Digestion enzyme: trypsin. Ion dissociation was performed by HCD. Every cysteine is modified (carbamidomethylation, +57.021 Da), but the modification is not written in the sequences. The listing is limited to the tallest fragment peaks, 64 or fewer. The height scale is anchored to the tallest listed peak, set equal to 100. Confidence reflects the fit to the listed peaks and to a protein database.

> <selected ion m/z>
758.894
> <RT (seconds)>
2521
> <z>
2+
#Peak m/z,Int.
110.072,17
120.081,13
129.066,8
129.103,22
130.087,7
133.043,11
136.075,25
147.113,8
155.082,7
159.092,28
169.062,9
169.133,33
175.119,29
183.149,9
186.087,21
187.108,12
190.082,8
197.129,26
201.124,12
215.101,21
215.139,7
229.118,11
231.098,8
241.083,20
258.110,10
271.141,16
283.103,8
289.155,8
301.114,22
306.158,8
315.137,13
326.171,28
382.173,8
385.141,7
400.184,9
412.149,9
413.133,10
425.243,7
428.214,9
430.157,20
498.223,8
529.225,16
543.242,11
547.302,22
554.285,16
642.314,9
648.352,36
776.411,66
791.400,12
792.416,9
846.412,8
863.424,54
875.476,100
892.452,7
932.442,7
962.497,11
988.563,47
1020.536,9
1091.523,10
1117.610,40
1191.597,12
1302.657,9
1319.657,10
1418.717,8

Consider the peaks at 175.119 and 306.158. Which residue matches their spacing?
Between the peaks lies a gap of 131.039, matching methionine (M), for which the residue mass is 131.040.

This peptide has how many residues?
A total of 14 residues.

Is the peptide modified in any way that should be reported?
None.

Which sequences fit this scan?
1. VDGQEIVQTGAIMR [0.99]

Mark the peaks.
| m/z | ion |
|---|---|
| 175.119 | y1 |
| 306.158 | y2 |
| 547.302 | y5 |
| 648.352 | y6 |
| 776.411 | y7 |
| 875.476 | y8 |
| 988.563 | y9 |
| 1117.610 | y10 |
| 215.101 | b2 |
| 400.184 | b4 |
| 529.225 | b5 |
| 642.314 | b6 |
| 382.173 | b4-H2O |
| 187.108 | a2 |
| 301.114 | int. DGQ |
| 428.214 | int. GQEI |
| 430.157 | int. DGQE |

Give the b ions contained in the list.
b2, b4, b5 and b6.

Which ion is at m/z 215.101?
The ion observed at m/z 215.101 is b2. It represents the first 2 residues (VD), charge 1+.

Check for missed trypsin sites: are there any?
No missed sites.